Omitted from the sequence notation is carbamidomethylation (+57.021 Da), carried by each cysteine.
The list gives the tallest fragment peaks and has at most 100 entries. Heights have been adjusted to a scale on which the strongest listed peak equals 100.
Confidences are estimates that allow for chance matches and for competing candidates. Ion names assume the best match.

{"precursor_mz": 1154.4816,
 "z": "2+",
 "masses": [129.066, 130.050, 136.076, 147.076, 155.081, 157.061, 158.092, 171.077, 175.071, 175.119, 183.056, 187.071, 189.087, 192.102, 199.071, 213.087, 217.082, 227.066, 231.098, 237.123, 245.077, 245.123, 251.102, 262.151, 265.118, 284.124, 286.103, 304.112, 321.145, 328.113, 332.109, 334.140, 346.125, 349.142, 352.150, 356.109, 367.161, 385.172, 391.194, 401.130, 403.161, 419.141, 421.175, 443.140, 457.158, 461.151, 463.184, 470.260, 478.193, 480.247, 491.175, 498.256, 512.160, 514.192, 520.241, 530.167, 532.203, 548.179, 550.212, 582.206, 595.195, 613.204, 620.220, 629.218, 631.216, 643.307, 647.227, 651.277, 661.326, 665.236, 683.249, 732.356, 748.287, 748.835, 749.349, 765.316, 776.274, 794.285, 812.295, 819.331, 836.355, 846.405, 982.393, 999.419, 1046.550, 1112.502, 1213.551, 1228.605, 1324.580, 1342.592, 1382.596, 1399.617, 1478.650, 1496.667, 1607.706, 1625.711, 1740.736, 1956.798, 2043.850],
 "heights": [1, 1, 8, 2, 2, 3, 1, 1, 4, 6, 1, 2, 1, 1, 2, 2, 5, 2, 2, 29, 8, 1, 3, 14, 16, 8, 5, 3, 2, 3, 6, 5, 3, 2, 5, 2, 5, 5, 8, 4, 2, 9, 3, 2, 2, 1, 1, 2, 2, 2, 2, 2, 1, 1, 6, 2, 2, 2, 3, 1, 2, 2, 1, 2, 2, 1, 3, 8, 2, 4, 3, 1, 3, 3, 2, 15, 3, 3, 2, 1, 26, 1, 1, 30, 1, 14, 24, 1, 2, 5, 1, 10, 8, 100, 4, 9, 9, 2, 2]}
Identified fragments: 175.119: y1 +R | 262.151: y2 +S | 391.194: y3 +E | 520.241: y4 +E | 651.277: y5 +M | 765.316: y6 +N | 836.355: y7 +A | 999.419: y8 +Y | 1112.502: y9 +L | 1213.551: y10 +T | 1342.592: y11 +E | 1399.617: y12 +G | 1496.667: y13 +P | 748.835: y13++ | 1625.711: y14 +E | 1740.736: y15 +D | 1956.798: y17 +SE | 2043.850: y18 +S | 265.118: b2 +TY | 352.150: b3 +S | 683.249: b6 +SED | 812.295: b7 +E | 158.092: y1-NH3 | 245.123: y2-NH3 | 748.287: y6-NH3 | 819.331: y7-NH3 | 982.393: y8-NH3 | 1324.580: y11-H2O | 1382.596: y12-NH3 | 1478.650: y13-H2O | 1607.706: y14-H2O | 334.140: b3-H2O | 421.175: b4-H2O | 550.212: b5-H2O | 665.236: b6-H2O | 794.285: b7-H2O | 237.123: a2 | 147.076: internal SS-CO | 155.081: internal PG | 157.061: internal SS-H2O | 175.071: internal SS | 187.071: internal GE | 189.087: internal SE-CO | 199.071: internal SE-H2O | 213.087: internal ET-H2O | 217.082: internal SE | 227.066: internal ED-H2O | 231.098: internal ET | 245.077: internal ED | 251.102: internal YS | 284.124: internal EPG | 286.103: internal SSE-H2O | 304.112: internal SSE | 328.113: internal EES-H2O | 332.109: internal SED | 346.125: internal EES | 385.172: internal PGET | 419.141: internal SSED | 461.151: internal SEDE | 498.256: internal PGETL | 136.076: Imm-Y
Top candidate: TYSSEDEPGETLYANMEESR
Probability: 99%
Other contenders: nothing close
Modified residues: none
Elemental formula: C95H142N24O41S
Mass error: +0.1 ppm
Explained intensity: 88%
Bond coverage: 17 of 19
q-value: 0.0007
Source protein: Protein BCCIP homolog (LOC118270656, A0A2H1X1Z7)
Protein's organism: Spodoptera frugiperda
Observed mass: 2306.949 Da
Stretches of unproven order: T1-Y2, S4-E5

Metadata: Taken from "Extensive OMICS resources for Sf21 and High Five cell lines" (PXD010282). The study covers Spodoptera frugiperda and Trichoplusia ni. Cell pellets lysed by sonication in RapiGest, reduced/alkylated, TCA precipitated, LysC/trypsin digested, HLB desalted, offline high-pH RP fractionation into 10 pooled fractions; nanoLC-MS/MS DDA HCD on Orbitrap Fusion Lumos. Sample details: strain: Sf21; material: cells; extract: tryptic peptides, high pH reversed-phase prefractionated; method: MaxQuant Andromeda peak list, HCD FTMS. The protease here was trypsin. Multiply charged fragments may be listed at their singly charged m/z, since the data were charge-deconvoluted.